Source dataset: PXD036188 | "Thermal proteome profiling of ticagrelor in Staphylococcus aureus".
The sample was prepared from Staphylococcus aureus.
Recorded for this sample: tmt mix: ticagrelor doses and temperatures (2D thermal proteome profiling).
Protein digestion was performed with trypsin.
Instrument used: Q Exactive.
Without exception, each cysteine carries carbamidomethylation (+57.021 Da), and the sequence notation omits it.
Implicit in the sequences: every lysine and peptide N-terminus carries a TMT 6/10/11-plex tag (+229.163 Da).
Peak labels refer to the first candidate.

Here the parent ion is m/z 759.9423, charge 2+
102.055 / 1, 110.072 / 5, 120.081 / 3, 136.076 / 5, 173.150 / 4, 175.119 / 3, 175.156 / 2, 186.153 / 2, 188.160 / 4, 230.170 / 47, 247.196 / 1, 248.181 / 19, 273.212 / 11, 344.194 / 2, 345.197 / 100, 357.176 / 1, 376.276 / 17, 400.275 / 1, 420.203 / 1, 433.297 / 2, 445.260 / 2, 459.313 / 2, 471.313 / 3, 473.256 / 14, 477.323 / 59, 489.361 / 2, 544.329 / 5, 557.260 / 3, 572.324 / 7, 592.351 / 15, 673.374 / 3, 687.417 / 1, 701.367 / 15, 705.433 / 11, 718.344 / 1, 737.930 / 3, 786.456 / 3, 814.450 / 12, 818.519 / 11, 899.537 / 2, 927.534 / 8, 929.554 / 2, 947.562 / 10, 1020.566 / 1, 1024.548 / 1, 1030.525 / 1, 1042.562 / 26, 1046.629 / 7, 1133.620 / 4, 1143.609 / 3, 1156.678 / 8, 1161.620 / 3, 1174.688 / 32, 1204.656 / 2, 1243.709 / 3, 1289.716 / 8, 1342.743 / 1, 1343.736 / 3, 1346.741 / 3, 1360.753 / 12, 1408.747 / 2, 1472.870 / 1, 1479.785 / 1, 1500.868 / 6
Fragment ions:
376.276 → y1 +K
489.361 → y2 +L
718.344 → b4
1030.525 → b7 +LQA
1143.609 → b8 +L
102.055 → Imm-E
230.170 → whole tag
Assignment: TEEELQALK - 0.55
Precursor neutral mass: 1517.870 Da